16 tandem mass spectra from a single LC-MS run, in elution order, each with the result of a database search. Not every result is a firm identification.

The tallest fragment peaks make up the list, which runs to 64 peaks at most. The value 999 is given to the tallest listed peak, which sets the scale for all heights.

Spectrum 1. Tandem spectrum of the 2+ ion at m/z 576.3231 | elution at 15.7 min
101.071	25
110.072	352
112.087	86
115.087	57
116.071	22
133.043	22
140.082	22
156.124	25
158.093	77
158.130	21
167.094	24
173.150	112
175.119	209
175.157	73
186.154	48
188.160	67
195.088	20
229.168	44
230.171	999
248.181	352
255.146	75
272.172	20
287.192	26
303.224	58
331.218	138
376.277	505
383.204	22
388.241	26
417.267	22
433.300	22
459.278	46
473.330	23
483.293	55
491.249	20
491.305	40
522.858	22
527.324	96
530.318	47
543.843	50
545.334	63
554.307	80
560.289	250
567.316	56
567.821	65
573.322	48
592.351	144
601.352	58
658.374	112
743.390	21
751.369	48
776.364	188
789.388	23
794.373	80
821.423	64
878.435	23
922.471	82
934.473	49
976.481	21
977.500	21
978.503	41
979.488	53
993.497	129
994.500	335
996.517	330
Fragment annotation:
  376.277 y1+
  491.305 y2+
  592.351 y3+
  821.423 y6+
  331.218 b1+
  388.241 b2+
  560.289 b4+
  776.364 b6+
  303.224 a1+
  417.267 a3+
  567.316 p-H2O++
  230.171 cleaved tag
  567.821 p-H2O++ isotope
Proposed peptide: (tmt)-TGGDTDK(tmt) (prob. 70%); else none of these (prob. 30%)

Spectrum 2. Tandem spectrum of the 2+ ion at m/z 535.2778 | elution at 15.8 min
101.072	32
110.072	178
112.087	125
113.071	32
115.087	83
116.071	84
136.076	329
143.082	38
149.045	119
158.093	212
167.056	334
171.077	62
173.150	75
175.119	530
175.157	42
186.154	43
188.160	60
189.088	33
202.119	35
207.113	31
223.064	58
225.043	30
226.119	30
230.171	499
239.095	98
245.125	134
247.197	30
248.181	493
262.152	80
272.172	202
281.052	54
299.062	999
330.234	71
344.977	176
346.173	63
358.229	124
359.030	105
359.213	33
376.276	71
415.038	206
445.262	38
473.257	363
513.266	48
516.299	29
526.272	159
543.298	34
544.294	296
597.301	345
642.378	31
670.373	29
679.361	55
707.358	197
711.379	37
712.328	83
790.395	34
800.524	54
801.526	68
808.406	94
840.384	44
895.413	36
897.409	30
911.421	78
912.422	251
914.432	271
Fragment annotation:
  175.119 y1+
  262.152 y2+
  597.301 y5+
  712.328 y6+
  358.229 b1+
  473.257 b2+
  544.294 b3+
  707.358 b4+
  808.406 b5+
  158.093 y1-NH3+
  245.125 y2-NH3+
  346.173 y3-NH3+
  790.395 b5-H2O+
  330.234 a1+
  445.262 a2+
  516.299 a3+
  679.361 a4+
  101.072 Q immonium
  112.087 R-NH3 immonium
  136.076 Y immonium
  230.171 cleaved tag
Proposed peptide: (tmt)-QDAYTSR (prob. 85%); else none of these (prob. 15%)
Mass error: +0.7 ppm
Bonds covered: 6 of 6
Order taken from the database: none

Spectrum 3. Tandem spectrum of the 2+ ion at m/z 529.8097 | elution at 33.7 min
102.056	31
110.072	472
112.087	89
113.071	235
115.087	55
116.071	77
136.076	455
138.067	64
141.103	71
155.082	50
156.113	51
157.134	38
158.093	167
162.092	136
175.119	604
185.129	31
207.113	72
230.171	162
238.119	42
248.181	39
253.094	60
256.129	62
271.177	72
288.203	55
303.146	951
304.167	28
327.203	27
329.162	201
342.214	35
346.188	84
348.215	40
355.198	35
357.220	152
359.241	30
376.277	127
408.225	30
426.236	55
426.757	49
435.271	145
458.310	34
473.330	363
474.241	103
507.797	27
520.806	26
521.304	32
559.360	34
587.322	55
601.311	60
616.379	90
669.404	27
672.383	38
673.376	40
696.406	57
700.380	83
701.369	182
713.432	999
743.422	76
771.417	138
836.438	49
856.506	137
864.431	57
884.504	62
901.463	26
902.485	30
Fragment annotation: none
Proposed peptide: no reliable match

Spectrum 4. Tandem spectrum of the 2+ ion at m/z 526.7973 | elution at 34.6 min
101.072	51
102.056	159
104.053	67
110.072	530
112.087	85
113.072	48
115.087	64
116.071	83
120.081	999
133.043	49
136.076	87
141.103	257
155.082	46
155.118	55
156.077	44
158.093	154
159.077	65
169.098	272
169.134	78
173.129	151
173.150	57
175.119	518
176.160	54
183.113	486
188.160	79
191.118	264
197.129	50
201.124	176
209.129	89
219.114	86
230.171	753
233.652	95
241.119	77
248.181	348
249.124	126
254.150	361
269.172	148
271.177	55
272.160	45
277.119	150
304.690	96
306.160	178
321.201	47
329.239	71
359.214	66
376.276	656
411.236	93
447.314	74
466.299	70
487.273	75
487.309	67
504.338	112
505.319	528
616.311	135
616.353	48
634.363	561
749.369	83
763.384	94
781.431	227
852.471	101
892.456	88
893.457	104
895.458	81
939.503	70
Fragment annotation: none
Proposed peptide: no confident match

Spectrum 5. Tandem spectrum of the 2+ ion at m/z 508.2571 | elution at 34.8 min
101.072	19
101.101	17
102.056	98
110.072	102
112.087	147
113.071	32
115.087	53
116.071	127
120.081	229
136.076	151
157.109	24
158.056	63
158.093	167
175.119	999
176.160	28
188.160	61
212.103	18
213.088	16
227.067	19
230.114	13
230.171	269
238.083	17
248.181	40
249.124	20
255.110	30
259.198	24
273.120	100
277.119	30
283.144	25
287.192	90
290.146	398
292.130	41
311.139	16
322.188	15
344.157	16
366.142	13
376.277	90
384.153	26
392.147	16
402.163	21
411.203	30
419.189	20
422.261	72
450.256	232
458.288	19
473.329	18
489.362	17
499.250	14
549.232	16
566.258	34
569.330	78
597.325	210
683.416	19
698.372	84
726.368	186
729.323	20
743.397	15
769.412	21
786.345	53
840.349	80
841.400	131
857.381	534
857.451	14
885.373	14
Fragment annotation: none
Proposed peptide: unknown

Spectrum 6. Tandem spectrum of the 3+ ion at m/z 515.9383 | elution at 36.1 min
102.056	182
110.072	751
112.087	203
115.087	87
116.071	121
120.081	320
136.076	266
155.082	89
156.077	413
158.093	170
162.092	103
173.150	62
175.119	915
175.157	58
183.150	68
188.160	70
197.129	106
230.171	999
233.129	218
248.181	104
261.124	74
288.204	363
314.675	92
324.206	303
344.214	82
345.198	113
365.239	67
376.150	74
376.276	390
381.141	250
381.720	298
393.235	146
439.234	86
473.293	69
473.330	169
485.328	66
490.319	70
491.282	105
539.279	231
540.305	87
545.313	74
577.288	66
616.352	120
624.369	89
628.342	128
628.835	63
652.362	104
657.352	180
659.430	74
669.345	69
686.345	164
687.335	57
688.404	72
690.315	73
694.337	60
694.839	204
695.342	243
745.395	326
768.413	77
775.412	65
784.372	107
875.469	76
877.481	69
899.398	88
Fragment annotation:
  175.119 y1+
  324.206 y3++
  381.720 y4++
  439.234 y5++
  577.288 y7++
  393.235 b1+
  540.305 b2+
  669.345 b3+
  784.372 b4+
  899.398 b5+
  628.835 b6++
  686.345 b7++
  158.093 y1-NH3+
  365.239 a1+
  102.056 E immonium
  112.087 R-NH3 immonium
  120.081 F immonium
  136.076 Y immonium
  230.171 cleaved tag
Proposed peptide: (tmt)-YFEDDK(tmt)DR (prob. 75%); else (tmt)-YFEDDRDK(tmt) (prob. 20%)
More than one sequence is compatible with the scan.
Probable co-eluting peptide: (tmt)-DSIAEIR, 2+, precursor 516.80. Ions: y2+ 288.204, b3+ 545.313, b4+ 616.352, y6+ 688.404, b5+ 745.395

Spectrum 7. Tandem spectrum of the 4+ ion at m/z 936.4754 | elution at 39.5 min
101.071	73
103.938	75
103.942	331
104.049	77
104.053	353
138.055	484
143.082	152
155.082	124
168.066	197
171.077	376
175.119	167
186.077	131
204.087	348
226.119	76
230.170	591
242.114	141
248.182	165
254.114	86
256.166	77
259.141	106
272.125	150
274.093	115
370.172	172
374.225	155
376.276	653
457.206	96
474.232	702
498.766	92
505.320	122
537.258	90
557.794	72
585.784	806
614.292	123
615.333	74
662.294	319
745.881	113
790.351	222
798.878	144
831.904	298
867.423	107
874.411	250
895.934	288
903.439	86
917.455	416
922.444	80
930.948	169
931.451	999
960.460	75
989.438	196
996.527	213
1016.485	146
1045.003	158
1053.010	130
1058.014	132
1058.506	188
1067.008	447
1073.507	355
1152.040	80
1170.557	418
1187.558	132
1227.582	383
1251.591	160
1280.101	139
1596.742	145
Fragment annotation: none
Proposed peptide: no peptide assigned

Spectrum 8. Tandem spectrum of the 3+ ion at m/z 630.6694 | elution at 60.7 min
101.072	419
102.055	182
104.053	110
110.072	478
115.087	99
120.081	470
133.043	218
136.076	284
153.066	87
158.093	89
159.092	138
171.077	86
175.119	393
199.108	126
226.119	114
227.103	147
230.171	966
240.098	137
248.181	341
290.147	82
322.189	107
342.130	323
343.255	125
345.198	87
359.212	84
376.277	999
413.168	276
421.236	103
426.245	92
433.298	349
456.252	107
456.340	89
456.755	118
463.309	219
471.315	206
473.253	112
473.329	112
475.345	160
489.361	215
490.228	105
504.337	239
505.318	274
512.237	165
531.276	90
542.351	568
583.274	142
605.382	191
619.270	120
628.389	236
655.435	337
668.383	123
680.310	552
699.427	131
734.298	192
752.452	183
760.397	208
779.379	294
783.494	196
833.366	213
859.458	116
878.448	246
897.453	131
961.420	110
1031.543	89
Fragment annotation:
  175.119 y1+
  473.253 y4+
  760.397 y7+
  343.255 b1+
  456.340 b2+
  628.389 b4+
  699.427 b5+
  859.458 b6+
  1031.543 b8+
  158.093 y1-NH3+
  421.236 y8-H2O++
  456.755 y9-H2O++
  133.043 C(cam) immonium
  230.171 cleaved tag
Proposed peptide: (tmt)-LLGDAC(cam)TAVSTVSPNR (prob. 90%)
Mass error: -0.8 ppm
Bonds covered: 9 of 15
Order taken from the database: G3-D4, T7-A8, S10-V12, S13-N15

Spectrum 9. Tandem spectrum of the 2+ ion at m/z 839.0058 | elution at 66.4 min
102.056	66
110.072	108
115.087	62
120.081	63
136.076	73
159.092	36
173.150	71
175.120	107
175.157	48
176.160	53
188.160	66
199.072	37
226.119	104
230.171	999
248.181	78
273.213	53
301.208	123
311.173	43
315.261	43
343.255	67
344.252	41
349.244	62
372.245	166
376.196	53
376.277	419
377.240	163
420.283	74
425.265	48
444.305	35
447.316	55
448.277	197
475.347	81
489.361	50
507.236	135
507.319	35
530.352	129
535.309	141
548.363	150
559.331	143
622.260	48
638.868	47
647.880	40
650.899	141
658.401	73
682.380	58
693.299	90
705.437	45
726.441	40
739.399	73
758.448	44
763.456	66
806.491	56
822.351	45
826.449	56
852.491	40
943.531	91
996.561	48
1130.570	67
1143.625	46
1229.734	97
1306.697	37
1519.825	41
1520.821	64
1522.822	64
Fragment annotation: none
Proposed peptide: no reliable match
Several fragments fit a peptide of similar m/z: (tmt)-AAYFGIYDTAK(tmt), 2+, precursor 839.47. Ions: b2+ 372.245, y1+ 376.277, y2+ 447.316, b3+ 535.309, y3+ 548.363, b4+ 682.380, b5+ 739.399, y5+ 826.449, y7+ 996.561, b8+ 1130.570, y8+ 1143.625

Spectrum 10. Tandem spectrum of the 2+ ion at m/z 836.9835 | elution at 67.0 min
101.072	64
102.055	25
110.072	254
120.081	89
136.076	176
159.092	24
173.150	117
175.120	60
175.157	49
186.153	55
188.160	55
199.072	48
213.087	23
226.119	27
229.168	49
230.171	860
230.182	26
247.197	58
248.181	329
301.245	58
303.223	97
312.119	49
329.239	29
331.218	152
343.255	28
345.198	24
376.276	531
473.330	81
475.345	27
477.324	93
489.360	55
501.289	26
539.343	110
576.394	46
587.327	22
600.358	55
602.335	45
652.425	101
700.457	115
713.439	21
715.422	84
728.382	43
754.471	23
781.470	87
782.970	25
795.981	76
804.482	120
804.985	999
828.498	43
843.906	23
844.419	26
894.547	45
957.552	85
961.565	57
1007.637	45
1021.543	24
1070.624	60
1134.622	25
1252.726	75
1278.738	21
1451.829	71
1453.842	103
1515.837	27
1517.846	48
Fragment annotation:
  376.276 y1+
  539.343 y2+
  652.425 y3+
  781.470 y4+
  894.547 y5+
  1007.637 y6+
  331.218 b1+
  1021.543 b7+
  1134.622 b8+
  501.289 b3-CH4SO+
  602.335 b4-CH4SO+
  715.422 b5-CH4SO+
  828.498 b6-CH4SO+
  957.552 b7-CH4SO+
  303.223 a1+
  804.985 p-CH4SO++
  102.055 E immonium
  136.076 Y immonium
  230.171 cleaved tag
Proposed peptide: (tmt)-TM(ox)STLLELYK(tmt) (prob. 90%)
Mass error: +0.1 ppm
Bonds covered: 7 of 9
Order taken from the database: M2-T4

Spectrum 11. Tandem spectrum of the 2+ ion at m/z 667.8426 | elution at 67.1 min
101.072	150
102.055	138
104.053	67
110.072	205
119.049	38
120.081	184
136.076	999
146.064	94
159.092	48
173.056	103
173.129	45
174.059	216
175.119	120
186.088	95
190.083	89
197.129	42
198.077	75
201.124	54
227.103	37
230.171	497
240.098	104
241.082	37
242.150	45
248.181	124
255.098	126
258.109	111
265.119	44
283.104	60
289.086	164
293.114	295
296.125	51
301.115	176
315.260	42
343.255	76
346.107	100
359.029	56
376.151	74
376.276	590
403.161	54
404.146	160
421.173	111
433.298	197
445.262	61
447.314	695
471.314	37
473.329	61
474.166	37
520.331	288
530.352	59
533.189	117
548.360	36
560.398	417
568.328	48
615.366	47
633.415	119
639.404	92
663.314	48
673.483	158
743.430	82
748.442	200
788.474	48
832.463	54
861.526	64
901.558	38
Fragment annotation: none
Proposed peptide: no reliable match

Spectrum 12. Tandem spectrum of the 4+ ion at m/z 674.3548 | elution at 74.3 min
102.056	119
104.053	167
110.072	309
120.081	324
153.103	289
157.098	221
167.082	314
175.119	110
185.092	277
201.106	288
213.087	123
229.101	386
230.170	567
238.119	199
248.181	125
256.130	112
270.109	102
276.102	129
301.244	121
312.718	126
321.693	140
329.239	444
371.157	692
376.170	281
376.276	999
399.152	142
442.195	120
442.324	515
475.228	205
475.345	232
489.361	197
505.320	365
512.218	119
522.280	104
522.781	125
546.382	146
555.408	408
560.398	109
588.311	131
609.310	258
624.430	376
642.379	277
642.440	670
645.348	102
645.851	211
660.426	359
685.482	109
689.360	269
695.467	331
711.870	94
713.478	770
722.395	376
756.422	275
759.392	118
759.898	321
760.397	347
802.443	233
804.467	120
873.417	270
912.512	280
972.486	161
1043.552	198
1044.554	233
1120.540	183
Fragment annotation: none
Proposed peptide: unidentified

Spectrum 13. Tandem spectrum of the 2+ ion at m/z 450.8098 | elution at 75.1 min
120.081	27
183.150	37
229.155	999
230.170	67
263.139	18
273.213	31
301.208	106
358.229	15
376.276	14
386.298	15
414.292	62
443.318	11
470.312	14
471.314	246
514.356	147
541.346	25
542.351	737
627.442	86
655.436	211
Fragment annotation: none
Proposed peptide: unidentified

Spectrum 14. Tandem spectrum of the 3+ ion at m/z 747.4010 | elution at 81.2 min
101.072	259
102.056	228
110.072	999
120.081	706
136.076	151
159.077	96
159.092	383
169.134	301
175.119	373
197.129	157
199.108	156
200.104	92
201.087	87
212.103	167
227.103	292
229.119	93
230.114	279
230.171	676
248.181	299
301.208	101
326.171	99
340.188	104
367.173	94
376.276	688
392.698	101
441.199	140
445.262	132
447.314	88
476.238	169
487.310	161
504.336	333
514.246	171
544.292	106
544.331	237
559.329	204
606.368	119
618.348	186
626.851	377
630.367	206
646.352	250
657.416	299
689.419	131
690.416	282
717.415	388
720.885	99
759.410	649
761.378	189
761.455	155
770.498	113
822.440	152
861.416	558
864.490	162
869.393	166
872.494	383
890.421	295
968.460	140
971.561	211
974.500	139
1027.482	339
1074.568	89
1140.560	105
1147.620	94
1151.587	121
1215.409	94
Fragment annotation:
  376.276 y1+
  504.336 y2+
  690.416 y3+
  761.455 y4+
  618.348 b4+
  717.415 b5+
  864.490 b6+
  1151.587 b9+
  487.310 y2-NH3+
  872.494 y5-H2O+
  689.419 a5+
  101.072 Q immonium
  102.056 E immonium
  120.081 F immonium
  159.092 W immonium
  230.171 cleaved tag
Proposed peptide: (tmt)-FGPSVFTADAQEAWQK(tmt) (prob. 95%)
Mass error: +5.9 ppm
Bonds covered: 8 of 15
Order taken from the database: F1-S4, T7-D9, A10-E12

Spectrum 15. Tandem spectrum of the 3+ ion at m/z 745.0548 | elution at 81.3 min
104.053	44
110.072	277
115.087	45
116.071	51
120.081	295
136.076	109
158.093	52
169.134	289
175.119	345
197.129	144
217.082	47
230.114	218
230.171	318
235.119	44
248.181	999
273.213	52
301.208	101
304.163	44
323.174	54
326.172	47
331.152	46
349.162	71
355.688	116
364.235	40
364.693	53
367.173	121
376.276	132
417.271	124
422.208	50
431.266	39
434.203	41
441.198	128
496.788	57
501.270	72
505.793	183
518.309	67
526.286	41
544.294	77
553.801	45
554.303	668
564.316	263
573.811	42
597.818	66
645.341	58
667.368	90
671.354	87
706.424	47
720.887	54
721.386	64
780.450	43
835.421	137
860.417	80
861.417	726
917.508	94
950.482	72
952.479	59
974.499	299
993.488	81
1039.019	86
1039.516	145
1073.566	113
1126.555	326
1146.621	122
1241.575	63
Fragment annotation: none
Proposed peptide: none found

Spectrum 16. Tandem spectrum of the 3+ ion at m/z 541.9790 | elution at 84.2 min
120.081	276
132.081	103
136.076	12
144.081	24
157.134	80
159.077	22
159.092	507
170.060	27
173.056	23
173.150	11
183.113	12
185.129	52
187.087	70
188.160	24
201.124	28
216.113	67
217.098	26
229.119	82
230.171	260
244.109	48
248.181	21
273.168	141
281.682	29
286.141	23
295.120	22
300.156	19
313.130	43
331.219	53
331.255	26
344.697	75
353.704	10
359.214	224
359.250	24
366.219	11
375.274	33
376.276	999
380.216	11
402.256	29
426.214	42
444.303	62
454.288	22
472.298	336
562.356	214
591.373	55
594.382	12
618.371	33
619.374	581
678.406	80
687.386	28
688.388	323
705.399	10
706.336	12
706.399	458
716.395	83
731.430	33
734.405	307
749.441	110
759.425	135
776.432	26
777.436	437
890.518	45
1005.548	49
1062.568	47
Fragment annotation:
  376.276 y1+
  562.356 y2+
  281.682 y2++
  359.214 b1+
  472.298 b2+
  706.399 b4+
  777.436 b5+
  890.518 b6+
  359.250 y1-NH3+
  273.168 y2-NH3++
  716.395 y4-NH3+
  454.288 b2-H2O+
  688.388 b4-H2O+
  759.425 b5-H2O+
  331.219 a1+
  444.303 a2+
  591.373 a3+
  678.406 a4+
  749.441 a5+
  157.134 internal AL-CO
  159.077 internal SA
  185.129 internal AL
  216.113 internal GW-CO
  244.109 internal GW
  120.081 F immonium
  159.092 W immonium
  230.171 cleaved tag
Proposed peptide: (tmt)-ELFSALNGWK(tmt) isolated at M+1 (prob. 90%)
Bonds covered: 7 of 9
Order taken from the database: F3-S4, N7-G8

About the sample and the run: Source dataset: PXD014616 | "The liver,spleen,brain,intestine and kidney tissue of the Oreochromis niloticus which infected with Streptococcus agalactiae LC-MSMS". Sample from Oreochromis niloticus niloticus. Recorded for this sample: fraction: 5. Digestion was done with trypsin. Setup: Q Exactive, HCD.